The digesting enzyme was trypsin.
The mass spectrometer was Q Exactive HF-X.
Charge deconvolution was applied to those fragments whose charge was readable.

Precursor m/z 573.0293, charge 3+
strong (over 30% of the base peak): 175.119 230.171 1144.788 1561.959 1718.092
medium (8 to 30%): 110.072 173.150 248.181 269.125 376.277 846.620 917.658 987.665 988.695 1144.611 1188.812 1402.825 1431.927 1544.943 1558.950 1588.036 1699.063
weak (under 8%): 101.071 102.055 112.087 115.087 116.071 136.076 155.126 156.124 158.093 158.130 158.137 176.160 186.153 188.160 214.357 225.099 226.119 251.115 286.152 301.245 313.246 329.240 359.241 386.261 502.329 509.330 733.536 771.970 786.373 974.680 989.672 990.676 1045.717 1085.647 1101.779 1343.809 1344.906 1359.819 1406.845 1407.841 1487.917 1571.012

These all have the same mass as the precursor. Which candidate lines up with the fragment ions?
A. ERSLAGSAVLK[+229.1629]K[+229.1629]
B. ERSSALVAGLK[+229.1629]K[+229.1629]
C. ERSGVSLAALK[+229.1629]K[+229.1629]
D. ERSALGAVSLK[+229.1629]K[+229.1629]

C
Count of matched b and y ions: 7 for A, 8 for B, 11 for C and 7 for D.

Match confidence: 99%
What each peak is: 230.171 [intact tag], 376.277 [y1], 1431.927 [y10], 1188.812 [y7], 1588.036 [y11], 269.125 [b2-NH3], 988.695 [y5], 917.658 [y4], 846.620 [y3], 102.055 [a1], 733.536 [y2], 286.152 [b2], 1101.779 [y6], 112.087 [imm(R-NH3)], 1344.906 [y9], 1571.012 [y11-NH3]